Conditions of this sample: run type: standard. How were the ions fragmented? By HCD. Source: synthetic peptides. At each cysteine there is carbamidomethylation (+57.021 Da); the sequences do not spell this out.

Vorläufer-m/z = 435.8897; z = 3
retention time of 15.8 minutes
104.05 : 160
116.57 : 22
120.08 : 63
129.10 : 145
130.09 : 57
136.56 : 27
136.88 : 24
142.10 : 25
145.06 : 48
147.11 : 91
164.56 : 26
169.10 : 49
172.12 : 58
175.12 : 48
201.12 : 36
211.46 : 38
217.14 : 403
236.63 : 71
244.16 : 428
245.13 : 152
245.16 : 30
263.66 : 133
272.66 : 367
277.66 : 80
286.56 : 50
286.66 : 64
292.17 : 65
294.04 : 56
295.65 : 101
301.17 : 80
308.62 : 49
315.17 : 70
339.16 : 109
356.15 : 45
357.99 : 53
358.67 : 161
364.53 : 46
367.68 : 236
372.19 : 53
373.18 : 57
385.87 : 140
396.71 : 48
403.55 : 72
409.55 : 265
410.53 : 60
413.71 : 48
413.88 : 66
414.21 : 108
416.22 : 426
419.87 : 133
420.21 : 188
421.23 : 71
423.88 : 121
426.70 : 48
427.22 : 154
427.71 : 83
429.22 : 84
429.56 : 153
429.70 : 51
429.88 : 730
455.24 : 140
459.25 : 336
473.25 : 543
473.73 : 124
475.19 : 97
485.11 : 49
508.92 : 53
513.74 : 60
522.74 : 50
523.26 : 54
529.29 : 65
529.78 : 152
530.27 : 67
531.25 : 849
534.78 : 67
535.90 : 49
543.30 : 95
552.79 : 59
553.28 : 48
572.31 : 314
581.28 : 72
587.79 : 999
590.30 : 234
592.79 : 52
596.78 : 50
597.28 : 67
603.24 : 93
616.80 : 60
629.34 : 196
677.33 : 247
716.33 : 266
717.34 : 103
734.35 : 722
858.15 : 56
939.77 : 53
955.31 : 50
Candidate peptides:
1) SRAASVGSCSVPK - 99%
Modifications: only the fixed ones
Chemical formula: C52H92N18O19S
Precursor mass error: -2.6 ppm
Share of listed intensity explained: 37%
Bond coverage: 7 of 12
Fragment assignments:
| m/z | ion |
|---|---|
| 147.11 | y1 |
| 244.16 | y2 |
| 590.30 | y5 |
| 295.65 | y5++ |
| 677.33 | y6 |
| 339.16 | y6++ |
| 734.35 | y7 |
| 367.68 | y7++ |
| 315.17 | b3 |
| 473.25 | b5 |
| 572.31 | b6 |
| 286.66 | b6++ |
| 629.34 | b7 |
| 129.10 | y1-H2O |
| 130.09 | y1-NH3 |
| 716.33 | y7-H2O |
| 358.67 | y7-H2O++ |
| 455.24 | b5-H2O |
| 277.66 | b6-H2O++ |
| 429.70 | b9-H2O++ |
| 522.74 | b11-H2O++ |
| 429.88 | precursor-H2O+++ |